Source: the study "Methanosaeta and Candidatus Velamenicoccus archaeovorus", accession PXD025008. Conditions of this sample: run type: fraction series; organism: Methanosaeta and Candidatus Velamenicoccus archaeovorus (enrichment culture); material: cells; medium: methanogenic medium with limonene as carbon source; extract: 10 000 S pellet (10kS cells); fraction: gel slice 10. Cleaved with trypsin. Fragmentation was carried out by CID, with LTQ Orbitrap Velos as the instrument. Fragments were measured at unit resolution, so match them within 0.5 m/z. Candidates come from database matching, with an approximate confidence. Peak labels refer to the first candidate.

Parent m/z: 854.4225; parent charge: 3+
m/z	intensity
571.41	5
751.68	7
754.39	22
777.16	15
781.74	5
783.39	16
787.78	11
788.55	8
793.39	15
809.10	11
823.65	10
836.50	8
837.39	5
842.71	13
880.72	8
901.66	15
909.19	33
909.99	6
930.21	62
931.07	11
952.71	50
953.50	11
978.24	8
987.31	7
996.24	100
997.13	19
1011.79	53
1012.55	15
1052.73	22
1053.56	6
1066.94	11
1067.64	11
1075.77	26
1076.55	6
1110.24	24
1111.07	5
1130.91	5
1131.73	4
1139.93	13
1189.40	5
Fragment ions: y14++ (751.68), y15++ +D (809.10), y17++ +GQ (901.66), y18++ +G (930.21), y19++ +Y (1011.79), y20++ +Q (1075.77), y21++ +Q (1139.93), y22++ +V (1189.40), y22+++ (793.39)
First choice: LAVQQYGGQDAGQVTVSLQDGDRR (probable)
Modifications: none
Calculated mass: 2560.2630 Da
Precursor mass error: -6.8 ppm
Bonds covered: 8 of 23
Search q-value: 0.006
Measured neutral mass: 2560.246 Da